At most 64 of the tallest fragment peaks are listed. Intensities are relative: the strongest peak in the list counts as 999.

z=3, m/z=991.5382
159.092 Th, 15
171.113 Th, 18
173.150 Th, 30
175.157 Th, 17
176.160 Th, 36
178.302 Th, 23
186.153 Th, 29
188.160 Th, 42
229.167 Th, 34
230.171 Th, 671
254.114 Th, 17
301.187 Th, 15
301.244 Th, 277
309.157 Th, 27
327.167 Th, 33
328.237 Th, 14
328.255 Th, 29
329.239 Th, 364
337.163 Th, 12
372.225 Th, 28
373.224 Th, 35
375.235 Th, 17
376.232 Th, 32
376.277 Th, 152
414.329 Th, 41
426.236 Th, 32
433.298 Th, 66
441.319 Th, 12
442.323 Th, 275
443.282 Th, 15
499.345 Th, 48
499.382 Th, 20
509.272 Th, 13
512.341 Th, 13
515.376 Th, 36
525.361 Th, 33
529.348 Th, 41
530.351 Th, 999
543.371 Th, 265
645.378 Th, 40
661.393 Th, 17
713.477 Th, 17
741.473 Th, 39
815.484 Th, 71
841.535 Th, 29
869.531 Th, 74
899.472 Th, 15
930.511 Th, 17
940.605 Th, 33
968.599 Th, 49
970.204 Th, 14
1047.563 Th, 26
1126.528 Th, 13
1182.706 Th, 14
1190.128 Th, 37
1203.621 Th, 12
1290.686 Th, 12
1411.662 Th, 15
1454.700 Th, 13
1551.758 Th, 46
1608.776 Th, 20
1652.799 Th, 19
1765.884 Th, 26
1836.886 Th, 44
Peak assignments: immonium W = 159.092 | int(GL) = 171.113 | whole tag = 230.171 | a1+ = 301.244 | int(PTQ-H2O) = 309.157 | int(PTQ) = 327.167 | b1+ = 329.239 | y1+ = 376.277 | a2+ = 414.329 | int(PTQV) = 426.236 | y2+ = 433.298 | b2+ = 442.323 | y3-H2O+ = 512.341 | a3+ = 515.376 | b3-H2O+ = 525.361 | y3+ = 530.351 | b3+ = 543.371 | y4+ = 645.378 | a5+ = 713.477 | b5+ = 741.473 | y6+ = 815.484 | a6+ = 841.535 | b6+ = 869.531 | y7+ = 930.511 | a7+ = 940.605 | b7+ = 968.599 | p-CH4SO+++ = 970.204 | y9+ = 1203.621
Call: [+229.1629]-VLTPTQVM[+15.9949]NRPSSISWDGLDPGK[+229.1629] (secure, 99%)
PTMs: a TMT 6/10/11-plex tag on the N-terminus, oxidation on M8 and a TMT 6/10/11-plex tag on K23 | Monoisotopic mass: 2971.5843 Da | Precursor error: +2.9 ppm | Share of listed intensity explained: 81% | Cleavages seen: 13 of 22 | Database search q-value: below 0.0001 | Species: Mus musculus | Neutral mass: 2971.593 Da

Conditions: Sample from Mus musculus. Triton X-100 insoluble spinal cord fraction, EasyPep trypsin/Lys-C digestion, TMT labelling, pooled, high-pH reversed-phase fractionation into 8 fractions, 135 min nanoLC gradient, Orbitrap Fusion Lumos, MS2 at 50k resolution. The sample: material: spinal cord, Triton X-100 insoluble fraction; extract: 0.5% Triton X-100 insoluble fraction. The peptides result from digestion with trypsin. Acquisition was done on Orbitrap Fusion Lumos.